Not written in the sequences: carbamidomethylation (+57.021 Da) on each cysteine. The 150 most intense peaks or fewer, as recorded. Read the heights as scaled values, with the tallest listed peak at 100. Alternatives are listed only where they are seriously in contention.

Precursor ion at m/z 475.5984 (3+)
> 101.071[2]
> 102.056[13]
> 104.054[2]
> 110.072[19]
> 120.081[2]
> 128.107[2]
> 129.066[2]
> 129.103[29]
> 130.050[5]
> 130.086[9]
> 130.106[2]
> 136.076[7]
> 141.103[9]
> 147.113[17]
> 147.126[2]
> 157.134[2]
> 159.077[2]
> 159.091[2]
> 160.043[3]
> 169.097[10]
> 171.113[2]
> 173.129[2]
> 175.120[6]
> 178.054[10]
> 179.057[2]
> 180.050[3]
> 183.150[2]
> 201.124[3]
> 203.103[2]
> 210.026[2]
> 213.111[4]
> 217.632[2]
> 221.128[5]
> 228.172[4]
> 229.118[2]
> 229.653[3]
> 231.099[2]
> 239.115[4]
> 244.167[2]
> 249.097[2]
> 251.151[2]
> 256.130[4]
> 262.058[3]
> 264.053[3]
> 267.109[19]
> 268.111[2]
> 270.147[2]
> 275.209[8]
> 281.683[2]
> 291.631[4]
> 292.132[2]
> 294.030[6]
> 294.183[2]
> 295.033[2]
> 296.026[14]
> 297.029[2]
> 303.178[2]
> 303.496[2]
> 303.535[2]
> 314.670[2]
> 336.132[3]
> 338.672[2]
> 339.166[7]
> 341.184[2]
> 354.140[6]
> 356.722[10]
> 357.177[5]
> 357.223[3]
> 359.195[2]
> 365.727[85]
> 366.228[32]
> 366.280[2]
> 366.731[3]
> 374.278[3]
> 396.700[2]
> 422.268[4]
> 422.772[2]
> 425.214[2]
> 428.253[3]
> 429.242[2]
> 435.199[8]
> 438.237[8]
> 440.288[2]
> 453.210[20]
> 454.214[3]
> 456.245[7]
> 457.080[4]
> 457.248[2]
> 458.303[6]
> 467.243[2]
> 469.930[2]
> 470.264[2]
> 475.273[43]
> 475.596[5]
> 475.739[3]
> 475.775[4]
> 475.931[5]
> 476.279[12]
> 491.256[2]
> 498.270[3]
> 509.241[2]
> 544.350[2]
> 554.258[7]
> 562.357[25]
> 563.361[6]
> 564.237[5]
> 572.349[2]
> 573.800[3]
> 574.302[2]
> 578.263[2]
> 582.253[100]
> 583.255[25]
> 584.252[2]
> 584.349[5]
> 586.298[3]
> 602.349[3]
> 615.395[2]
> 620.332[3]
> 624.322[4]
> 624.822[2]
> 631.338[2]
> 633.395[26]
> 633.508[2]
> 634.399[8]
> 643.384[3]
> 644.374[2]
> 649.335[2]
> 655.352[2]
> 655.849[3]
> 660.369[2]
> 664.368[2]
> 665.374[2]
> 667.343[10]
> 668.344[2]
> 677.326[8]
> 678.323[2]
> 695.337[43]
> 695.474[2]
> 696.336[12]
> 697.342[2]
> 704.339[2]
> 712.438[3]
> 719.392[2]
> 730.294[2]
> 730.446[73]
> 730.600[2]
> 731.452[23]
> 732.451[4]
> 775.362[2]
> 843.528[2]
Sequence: HESVELPASTVKK [0.99]
Modified residues: none
Formula: C62H105N17O21
Share of listed intensity explained: 74%
Bonds covered: 10 of 12
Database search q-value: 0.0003
Fragment assignments:
147.113  y1+
275.209  y2+
374.278  y3+
562.357  y5+
281.683  y5++
633.395  y6+
730.446  y7+
365.727  y7++
843.528  y8+
422.268  y8++
267.109  b2+
354.140  b3+
453.210  b4+
582.253  b5+
291.631  b5++
695.337  b6+
396.700  b7++
129.103  y1-H2O+
130.086  y1-NH3+
458.303  y4-NH3+
229.653  y4-NH3++
544.350  y5-H2O+
712.438  y7-H2O+
356.722  y7-H2O++
249.097  b2-H2O+
336.132  b3-H2O+
435.199  b4-H2O+
564.237  b5-H2O+
677.326  b6-H2O+
339.166  b6-H2O++
239.115  a2+
425.214  a4+
554.258  a5+
667.343  a6+
475.596  p+++
141.103  PA-CO internal
159.077  AS internal
169.097  PA internal
173.129  TV-CO internal
201.124  TV internal
228.172  VK internal
229.118  VE internal
256.130  PAS internal
357.177  PAST internal
359.195  ASTV internal
456.245  PASTV internal
102.056  imm. E
110.072  imm. H
130.106  y1-H2O+ isotope
268.111  b2+ isotope
292.132  b5++ isotope
357.223  y7-H2O++ isotope
366.228  y7++ isotope
366.731  y7++ 2nd isotope
422.772  y8++ isotope
454.214  b4+ isotope
457.248  PASTV internal isotope
475.931  p+++ isotope
563.361  y5+ isotope
583.255  b5+ isotope
634.399  y6+ isotope
668.344  a6+ isotope
678.323  b6-H2O+ isotope
696.336  b6+ isotope
697.342  b6+ 2nd isotope
731.452  y7+ isotope
732.451  y7+ 2nd isotope

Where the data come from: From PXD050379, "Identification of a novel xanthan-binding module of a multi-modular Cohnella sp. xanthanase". Species: Cohnella sp. Sample conditions: strain: 56 VKM B-36720; genome: JAZDQE000000000; material: culture supernatant (secretome); extract: in-gel tryptic digest. Proteolysis was carried out with trypsin. These are HCD spectra acquired on Q Exactive HF.